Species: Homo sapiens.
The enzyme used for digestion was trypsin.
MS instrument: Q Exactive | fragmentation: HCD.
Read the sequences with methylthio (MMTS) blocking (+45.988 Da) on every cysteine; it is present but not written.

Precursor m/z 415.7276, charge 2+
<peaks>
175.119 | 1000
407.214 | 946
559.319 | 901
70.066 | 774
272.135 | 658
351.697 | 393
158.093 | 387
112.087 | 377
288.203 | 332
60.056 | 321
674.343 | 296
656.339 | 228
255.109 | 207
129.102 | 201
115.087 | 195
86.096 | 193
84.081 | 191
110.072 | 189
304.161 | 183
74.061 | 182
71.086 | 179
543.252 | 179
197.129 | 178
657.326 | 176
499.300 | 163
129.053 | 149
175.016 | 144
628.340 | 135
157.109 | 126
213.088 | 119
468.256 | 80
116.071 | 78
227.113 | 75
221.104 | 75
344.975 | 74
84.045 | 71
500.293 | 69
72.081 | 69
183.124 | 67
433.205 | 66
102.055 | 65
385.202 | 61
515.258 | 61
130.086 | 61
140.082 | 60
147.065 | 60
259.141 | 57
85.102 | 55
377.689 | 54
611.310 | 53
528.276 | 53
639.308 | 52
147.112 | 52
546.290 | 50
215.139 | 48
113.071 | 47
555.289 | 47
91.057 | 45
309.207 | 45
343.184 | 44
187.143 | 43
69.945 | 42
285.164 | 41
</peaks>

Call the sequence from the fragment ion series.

Since the precursor at m/z 415.7276 has charge 2+, its neutral mass is 829.441 Da.

The y ladder begins at 19.018 (water plus a proton) and is read from the C-terminus:
y1 175.119: +156.101 = R
y 559.319: +384.200 = a gap that this step does not resolve
y 674.343: +115.024 = D
Mass difference, last y ion to MH+: 156.10 = R

Reading the b ions from the N-terminus, with a proton (1.007) as the start:
b2 272.135: +271.128 = possibly D + R
b4 468.256: +196.121 = possibly P + V
b5 555.289: +87.033 = S
b6 656.339: +101.050 = T
MH+ less water exceeds the last b ion by 156.10, corresponding to R

These steps get as far as RD(196.121 Da)STR, leaving the gaps open.

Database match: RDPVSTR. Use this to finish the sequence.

PV weighs 196.121, for the gap of 196.121.
The whole peptide comes to 829.441 Da, against 829.441 measured.

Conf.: confident
Fragment assignments:
175.119 → y1
407.214 → parent-NH3^2+
559.319 → y5
70.066 → P immonium
272.135 → b2
158.093 → y1-NH3
112.087 → R-NH3 immonium
674.343 → y6
656.339 → b6
255.109 → b2-NH3
74.061 → T immonium
197.129 → internal PV
657.326 → y6-NH3
628.340 → a6
157.109 → y1-H2O
213.088 → internal DP
468.256 → b4
72.081 → V immonium
259.141 → y2-NH3
639.308 → b6-NH3
555.289 → b5